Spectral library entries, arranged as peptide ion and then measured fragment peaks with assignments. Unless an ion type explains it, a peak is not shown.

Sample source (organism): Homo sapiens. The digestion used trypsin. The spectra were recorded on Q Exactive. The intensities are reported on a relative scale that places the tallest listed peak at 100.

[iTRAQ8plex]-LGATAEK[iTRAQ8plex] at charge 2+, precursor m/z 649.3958
(305.210,61) whole tag, (390.299,26) a(1), (418.293,100) b(1), (451.315,95) y(1), (475.315,44) b(2), (518.360,20) a(3), (546.354,37) b(3), (562.348,10) y(2)-18, (580.354,29) y(2), (629.391,18) b(4)-18
(640.393,10) precursor-18(2+), (647.400,21) b(4), (651.401,18) y(3), (700.423,13) b(5)-18, (718.432,16) b(5), (752.444,16) y(4), (847.485,25) b(6), (880.500,40) y(6)
Posterior probability: 99%

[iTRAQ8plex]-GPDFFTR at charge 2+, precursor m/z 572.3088
(112.087,15) imm(R-17), (158.092,23) y(1)-17, (175.119,69) y(1), (259.139,22) y(2)-17, (276.167,9) y(2), (362.231,40) b(1), (406.210,9) y(3)-17, (570.304,100) y(4), (574.313,44) b(3), (668.306,9) y(5)-17
(721.381,18) b(4), (782.383,18) y(6)
Posterior probability: 99%

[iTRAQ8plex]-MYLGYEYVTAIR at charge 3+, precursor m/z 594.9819
(136.076,81) imm(Y), (158.092,18) y(1)-17, (175.119,100) y(1), (271.176,22) y(2)-17, (280.177,66) y(5)(2+), (288.203,15) y(2), (359.241,16) y(3), (460.286,94) y(4), (559.357,69) y(5), (722.419,93) y(6)
(851.455,59) y(7), (1071.537,54) y(9), (1184.633,17) y(10)
Posterior probability: 99%